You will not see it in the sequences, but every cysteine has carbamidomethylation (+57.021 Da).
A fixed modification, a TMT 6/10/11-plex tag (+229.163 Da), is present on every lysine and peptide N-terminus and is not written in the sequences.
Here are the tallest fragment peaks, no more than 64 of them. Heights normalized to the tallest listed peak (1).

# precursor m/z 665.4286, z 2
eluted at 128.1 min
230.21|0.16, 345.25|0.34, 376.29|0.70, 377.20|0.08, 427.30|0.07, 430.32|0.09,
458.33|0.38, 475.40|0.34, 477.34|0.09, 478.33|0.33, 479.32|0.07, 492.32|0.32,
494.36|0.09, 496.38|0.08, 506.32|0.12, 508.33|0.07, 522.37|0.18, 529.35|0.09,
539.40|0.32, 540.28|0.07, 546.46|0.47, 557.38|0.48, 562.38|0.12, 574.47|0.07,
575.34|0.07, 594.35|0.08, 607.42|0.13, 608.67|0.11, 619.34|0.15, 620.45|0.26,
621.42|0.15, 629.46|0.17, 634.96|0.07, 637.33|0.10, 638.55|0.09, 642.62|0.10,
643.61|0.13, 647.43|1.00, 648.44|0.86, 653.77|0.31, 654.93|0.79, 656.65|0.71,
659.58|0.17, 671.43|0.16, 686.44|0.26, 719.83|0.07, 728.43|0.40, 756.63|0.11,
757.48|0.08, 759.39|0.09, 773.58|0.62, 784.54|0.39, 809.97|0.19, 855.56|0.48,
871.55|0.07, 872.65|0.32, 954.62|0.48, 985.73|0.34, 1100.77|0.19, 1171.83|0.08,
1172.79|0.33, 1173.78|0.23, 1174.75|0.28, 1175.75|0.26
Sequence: DLVNIGLK [99%]
Modified residues: only the fixed ones
Elemental formula: C55[13C]8H110N12[15N]2O16
Precursor mass error: -0.5 ppm
Matched intensity: 40%
Protein match: Transmembrane protein 43 (Tmem43, Q9DBS1)
Species: Mus musculus
Order not shown by the fragments: G6-L7
Peak identities:
m/z 376.29: y1 +K
m/z 546.46: y3 +GL
m/z 659.58: y4 +I
m/z 773.58: y5 +N
m/z 872.65: y6 +V
m/z 985.73: y7 +L
m/z 345.25: b1 +D
m/z 458.33: b2 +L
m/z 557.38: b3 +V
m/z 671.43: b4 +N
m/z 784.54: b5 +I
m/z 954.62: b7 +GL
m/z 539.40: b3-18
m/z 430.32: a2
m/z 529.35: a3 or y3-17
m/z 756.63: y5-17 or a5
m/z 656.65: prec-18^2
m/z 377.20: y1 13C
m/z 540.28: b3-18 13C

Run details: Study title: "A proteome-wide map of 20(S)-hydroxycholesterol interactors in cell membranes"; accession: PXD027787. The sample originates from Mus musculus. A biotinylated, photoreactive chemoproteomics probe mimicking the osteogenic oxysterol 20(S)-hydroxycholesterol was used to map its protein interactors in membranes of living mouse fibroblasts. Probe pulldowns with competition by 20(S)-hydroxycholesterol and related sterols were quantified by TMT multiplexing or label-free analysis. The sample: strain: NIH3T3; material: cell lysate; extract: biotinylated 20(S)-hydroxycholesterol probe pulldown; method: TMT6plex labelling, real-time search. Enzyme: trypsin. Dissociation method: CID. Expect fragment mass errors of up to 0.5 m/z.